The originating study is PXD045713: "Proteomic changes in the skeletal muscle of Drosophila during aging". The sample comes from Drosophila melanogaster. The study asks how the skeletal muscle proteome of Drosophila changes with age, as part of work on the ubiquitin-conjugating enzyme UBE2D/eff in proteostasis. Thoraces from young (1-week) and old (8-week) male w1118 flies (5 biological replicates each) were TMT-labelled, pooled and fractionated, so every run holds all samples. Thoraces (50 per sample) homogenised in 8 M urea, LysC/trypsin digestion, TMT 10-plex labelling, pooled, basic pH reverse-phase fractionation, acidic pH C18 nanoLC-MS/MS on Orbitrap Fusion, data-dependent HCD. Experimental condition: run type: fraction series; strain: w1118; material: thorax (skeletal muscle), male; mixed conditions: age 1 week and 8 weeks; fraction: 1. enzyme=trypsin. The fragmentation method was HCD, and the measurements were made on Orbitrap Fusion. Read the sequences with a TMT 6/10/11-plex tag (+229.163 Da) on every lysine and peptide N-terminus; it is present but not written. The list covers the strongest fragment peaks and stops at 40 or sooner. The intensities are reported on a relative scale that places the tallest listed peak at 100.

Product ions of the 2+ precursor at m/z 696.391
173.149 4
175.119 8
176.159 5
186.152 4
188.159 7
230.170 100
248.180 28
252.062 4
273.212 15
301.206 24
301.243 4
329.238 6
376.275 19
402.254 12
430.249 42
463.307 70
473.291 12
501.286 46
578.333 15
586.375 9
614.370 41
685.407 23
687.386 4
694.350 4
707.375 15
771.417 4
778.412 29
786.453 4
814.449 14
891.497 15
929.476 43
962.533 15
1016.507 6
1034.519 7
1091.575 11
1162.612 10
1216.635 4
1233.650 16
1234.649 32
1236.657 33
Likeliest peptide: AEALAEDSK, near certain, 99%
Formula: C54[13C]8H104N12[15N]2O21; Calculated monoisotopic mass: 1390.7710 Da; Intensity explained: 76%; Cleavages seen: 8 of 8; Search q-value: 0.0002; Measured neutral mass: 1390.767 Da
Matched peaks: 376.275 (y1 +K), 463.307 (y2 +S), 578.333 (y3 +D), 707.375 (y4 +E), 778.412 (y5 +A), 891.497 (y6 +L), 962.533 (y7 +A), 1091.575 (y8 +E), 301.206 (b1 +A), 430.249 (b2 +E), 501.286 (b3 +A), 614.370 (b4 +L), 685.407 (b5 +A), 814.449 (b6 +E), 929.476 (b7 +D), 1016.507 (b8 +S), 273.212 (a1), 402.254 (a2), 473.291 (a3), 586.375 (a4), 786.453 (a6), 687.386 (p-H2O++), 230.170 (whole tag)